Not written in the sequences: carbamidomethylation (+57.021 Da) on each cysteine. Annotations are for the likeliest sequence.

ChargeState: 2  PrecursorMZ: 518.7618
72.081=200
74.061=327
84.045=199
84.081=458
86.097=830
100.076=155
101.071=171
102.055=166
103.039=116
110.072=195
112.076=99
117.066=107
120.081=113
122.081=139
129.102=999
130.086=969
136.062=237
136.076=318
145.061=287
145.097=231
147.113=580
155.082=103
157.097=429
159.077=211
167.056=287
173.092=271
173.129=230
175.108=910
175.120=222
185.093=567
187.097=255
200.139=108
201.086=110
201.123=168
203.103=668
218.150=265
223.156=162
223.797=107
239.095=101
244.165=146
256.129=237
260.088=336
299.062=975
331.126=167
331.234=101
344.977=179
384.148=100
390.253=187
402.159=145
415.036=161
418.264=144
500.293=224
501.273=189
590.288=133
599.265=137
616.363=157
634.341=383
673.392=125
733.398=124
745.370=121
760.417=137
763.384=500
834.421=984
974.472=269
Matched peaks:
147.113	y1 +K
218.150	y2 +A
331.234	y3 +I
418.264	y4 +S
634.341	y6 +DT
763.384	y7 +E
834.421	y8 +A
203.103	b2 +TT
129.102	y1-H2O
130.086	y1-NH3
200.139	y2-H2O
201.123	y2-NH3
745.370	y7-H2O
185.093	b2-H2O
256.129	b3-H2O
74.061	a1
175.108	a2
145.097	internal-TA-CO
155.082	internal-TA-H2O
173.092	internal-TA
201.086	internal-AE
84.045	E-H2O immonium
84.081	K-NH3 immonium
86.097	L/I immonium
102.055	E immonium
Likeliest peptide: TTAEDTSIAK
Posterior probability: 0.99
Alternative assignments: none in contention
Modified residues: none
Formula: C42H73N11O19
Bond coverage: 7 of 9
Source protein: Down-regulator of invasive growth 1 (DIG1, Q03063)
Location: 9-18
Precursor neutral mass: 1035.509 Da
Order not shown by the fragments: D5-T6

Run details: Organisms in this study: Chlamydomonas reinhardtii and Saccharomyces cerevisiae. Recorded for this sample: material: cell lysate; medium: full medium with 2% glucose; extract: GFP-Trap co-immunoprecipitation, on-bead tryptic digest. Protease for the digest: trypsin. Tandem mass spectra were obtained on Q Exactive HF. Multiply charged fragments may be listed at their singly charged m/z, since the data were charge-deconvoluted.